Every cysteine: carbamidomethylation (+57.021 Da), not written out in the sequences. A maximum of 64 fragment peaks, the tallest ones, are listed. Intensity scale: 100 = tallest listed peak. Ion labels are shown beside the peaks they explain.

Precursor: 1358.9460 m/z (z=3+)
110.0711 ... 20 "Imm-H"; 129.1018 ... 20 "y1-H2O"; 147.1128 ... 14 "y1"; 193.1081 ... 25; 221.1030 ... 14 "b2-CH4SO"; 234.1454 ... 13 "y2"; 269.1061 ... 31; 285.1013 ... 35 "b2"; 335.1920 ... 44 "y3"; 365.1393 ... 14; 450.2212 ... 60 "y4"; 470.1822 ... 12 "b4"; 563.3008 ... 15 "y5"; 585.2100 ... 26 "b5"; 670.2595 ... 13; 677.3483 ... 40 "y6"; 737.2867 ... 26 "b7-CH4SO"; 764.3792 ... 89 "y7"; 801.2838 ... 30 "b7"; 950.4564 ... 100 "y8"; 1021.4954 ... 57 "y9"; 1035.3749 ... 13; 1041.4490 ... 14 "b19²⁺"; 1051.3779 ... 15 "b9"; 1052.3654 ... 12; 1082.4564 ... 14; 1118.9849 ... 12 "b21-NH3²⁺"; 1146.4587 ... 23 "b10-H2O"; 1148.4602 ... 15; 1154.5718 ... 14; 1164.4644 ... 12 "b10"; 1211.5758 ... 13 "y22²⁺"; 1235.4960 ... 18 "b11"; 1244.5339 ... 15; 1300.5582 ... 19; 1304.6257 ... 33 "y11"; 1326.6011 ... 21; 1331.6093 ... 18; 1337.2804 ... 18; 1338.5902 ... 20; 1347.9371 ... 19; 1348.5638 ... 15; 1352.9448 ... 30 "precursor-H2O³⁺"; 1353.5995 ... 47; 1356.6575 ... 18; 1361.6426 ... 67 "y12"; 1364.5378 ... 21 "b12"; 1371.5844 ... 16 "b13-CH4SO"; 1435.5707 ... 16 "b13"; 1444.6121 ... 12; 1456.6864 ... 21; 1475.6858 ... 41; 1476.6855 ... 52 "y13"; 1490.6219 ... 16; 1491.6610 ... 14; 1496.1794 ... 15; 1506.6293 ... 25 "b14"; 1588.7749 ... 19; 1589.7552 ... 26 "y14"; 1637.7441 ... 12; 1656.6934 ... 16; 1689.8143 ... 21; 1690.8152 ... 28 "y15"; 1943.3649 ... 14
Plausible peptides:
1. HM(+15.99)NADTDYSIAEAAFNKGETAMTIN(+0.98)GPWAWSNIDTSK: 60%
2. HM(+15.99)NADTDYSIAEAAFNKGETAMTINGPWAWSNIDTSK selected as M+1: 15%
A deamidated peptide is hard to tell from a heavier isotope of the unmodified one.
Neutral mass: 4073.816 Da

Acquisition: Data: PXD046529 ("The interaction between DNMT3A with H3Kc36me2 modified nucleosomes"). Sample source (organism): Homo sapiens. Experimental condition: material: recombinant DNMT3A1 (1-427) in complex with H3Kc36me2 nucleosomes; treatment: EDC/sulfo-NHS cross-linking; extract: gel bands above DNMT3A1 1-427, tryptic digest. Proteins were subjected to digestion with trypsin. Which instrument? Orbitrap Fusion Lumos.